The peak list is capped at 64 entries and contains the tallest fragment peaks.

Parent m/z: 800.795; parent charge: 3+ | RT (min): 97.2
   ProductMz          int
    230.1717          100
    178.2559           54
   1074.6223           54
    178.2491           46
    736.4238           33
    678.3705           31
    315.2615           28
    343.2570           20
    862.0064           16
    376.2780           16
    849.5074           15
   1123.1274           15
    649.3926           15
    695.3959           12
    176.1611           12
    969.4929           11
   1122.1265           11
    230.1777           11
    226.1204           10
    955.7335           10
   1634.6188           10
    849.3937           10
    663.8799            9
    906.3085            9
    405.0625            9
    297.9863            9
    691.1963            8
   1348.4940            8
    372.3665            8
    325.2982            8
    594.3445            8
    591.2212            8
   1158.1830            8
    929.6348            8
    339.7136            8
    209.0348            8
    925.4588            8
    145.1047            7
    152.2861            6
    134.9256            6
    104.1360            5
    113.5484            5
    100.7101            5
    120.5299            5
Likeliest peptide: (+229.16)-IYGDW(+3.99)TK(+229.16)PQLSSWK(+229.16)
Posterior probability: 0.90
Modified residues: a TMT 6/10/11-plex tag on the N-terminus, oxidation to kynurenine on W5, a TMT 6/10/11-plex tag on K7 and a TMT 6/10/11-plex tag on K14 | Molecular formula: C104[13C]12H177N22[15N]3O29 | Calculated mass: 2399.3458 Da | Matched intensity: 50% | Cleavages seen: 8 of 13 | Protein match: HTH OST-type domain-containing protein (Dhaf_2652, B8FW66) | Protein positions: 39-52 | Neutral mass: 2399.363 Da
Annotation:
230.17 cleaved tag
315.26 a1
343.26 b1
376.28 y1
649.39 y3
663.88 b7(2+)
678.37 b4
736.42 y4
849.51 y5
862.01 y10(2+)
969.49 b6
1074.62 y7

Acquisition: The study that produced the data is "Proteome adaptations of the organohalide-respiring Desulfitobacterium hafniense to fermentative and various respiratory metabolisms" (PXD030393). The biological source of the sample is Desulfitobacterium hafniense DCB-2. Experimental condition: strain: DCB-2; material: cells; extract: OFF-Gel peptide fraction; fraction: 11. Proteolytic enzyme: trypsin. MS/MS on Orbitrap Fusion Lumos, fragmentation by HCD.